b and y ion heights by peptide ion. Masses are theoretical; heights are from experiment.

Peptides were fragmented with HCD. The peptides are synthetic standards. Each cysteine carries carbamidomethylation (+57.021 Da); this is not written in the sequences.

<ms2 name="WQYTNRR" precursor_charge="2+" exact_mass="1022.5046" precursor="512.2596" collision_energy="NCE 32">
<MZ>175.119 315.145 419.220 709.374 849.400</MZ>
<intensity>100.0 100.0 66.7 66.7 33.3</intensity>
<label>"y1" "b2" "y6++" "y5" "b6"</label>
</ms2>

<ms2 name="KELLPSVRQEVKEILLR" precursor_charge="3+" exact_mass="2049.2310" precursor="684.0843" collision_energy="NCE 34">
<MZ>783.970 897.054 961.575 840.512 175.119 371.229 258.145 484.313 514.371 640.372 288.203 735.444 1127.678 771.509 643.414</MZ>
<intensity>100.0 52.0 40.0 26.0 24.0 8.0 7.0 7.0 5.0 5.0 4.0 4.0 3.0 2.0 1.0</intensity>
<label>"y13++" "y15++" "y16++" "y14++" "y1" "b3" "b2" "b4" "y4" "b11++" "y2" "y12++" "y9" "y6" "y5"</label>
</ms2>

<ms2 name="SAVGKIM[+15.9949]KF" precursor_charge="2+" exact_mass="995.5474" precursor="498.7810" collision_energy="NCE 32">
<MZ>739.417 159.076 419.746 838.486 441.217 294.181 703.381 166.086 455.265 554.301 258.145 370.212 556.345 682.396 352.194 909.523</MZ>
<intensity>100.0 85.0 74.0 51.0 31.0 25.0 23.0 21.0 20.0 20.0 16.0 14.0 8.0 8.0 6.0 4.0</intensity>
<label>"y6" "b2" "y7++" "y7" "y3" "y2" "b7" "y1" "y8++" "y4" "b3" "y6++" "b6" "y5" "b7++" "y8"</label>
</ms2>

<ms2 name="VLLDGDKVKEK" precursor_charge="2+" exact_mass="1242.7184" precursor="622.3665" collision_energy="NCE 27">
<MZ>1031.573 516.290 213.160 918.489 572.832 803.462 147.113 441.271 968.578 1097.620 276.155 631.414 840.483 404.250 326.244 402.235 459.748 503.319 1144.657 741.414 549.314</MZ>
<intensity>100.0 94.0 72.0 66.0 55.0 34.0 15.0 12.0 12.0 12.0 11.0 11.0 11.0 9.0 8.0 8.0 8.0 8.0 7.0 6.0 4.0</intensity>
<label>"y9" "y9++" "b2" "y8" "y10++" "y7" "y1" "b4" "b9" "b10" "y2" "y5" "b8" "y3" "b3" "y7++" "y8++" "y4" "y10" "b7" "b10++"</label>
</ms2>

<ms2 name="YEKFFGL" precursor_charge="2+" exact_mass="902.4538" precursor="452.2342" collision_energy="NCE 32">
<MZ>132.102 611.355 740.398 189.123 568.277 293.113 336.192 421.208 772.366 715.345 483.260</MZ>
<intensity>100.0 92.0 70.0 64.0 38.0 29.0 26.0 18.0 16.0 13.0 11.0</intensity>
<label>"y1" "y5" "y6" "y2" "b4" "b2" "y3" "b3" "b6" "b5" "y4"</label>
</ms2>

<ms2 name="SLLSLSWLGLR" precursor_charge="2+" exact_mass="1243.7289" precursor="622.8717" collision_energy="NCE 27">
<MZ>931.536 731.420 201.123 1044.620 844.504 644.388 345.224 314.207 458.309 401.239 522.814 175.119 288.203 422.756 514.324 601.356 787.435</MZ>
<intensity>100.0 79.0 71.0 49.0 40.0 27.0 23.0 20.0 14.0 13.0 11.0 5.0 3.0 3.0 3.0 2.0 1.0</intensity>
<label>"y8" "y6" "b2" "y9" "y7" "y5" "y3" "b3" "y4" "b4" "y9++" "y1" "y2" "y7++" "b5" "b6" "b7"</label>
</ms2>

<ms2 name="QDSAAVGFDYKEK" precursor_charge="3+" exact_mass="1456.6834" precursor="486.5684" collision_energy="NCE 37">
<MZ>886.430 682.341 567.314 404.250 276.155 443.719 147.113 829.409 244.093 473.199 985.499 493.253 284.160 402.162 415.208 1056.536 331.125</MZ>
<intensity>100.0 58.0 51.0 32.0 22.0 21.0 20.0 20.0 12.0 12.0 12.0 11.0 10.0 4.0 4.0 4.0 3.0</intensity>
<label>"y7" "y5" "y4" "y3" "y2" "y7++" "y1" "y6" "b2" "b5" "y8" "y8++" "y4++" "b4" "y6++" "y9" "b3"</label>
</ms2>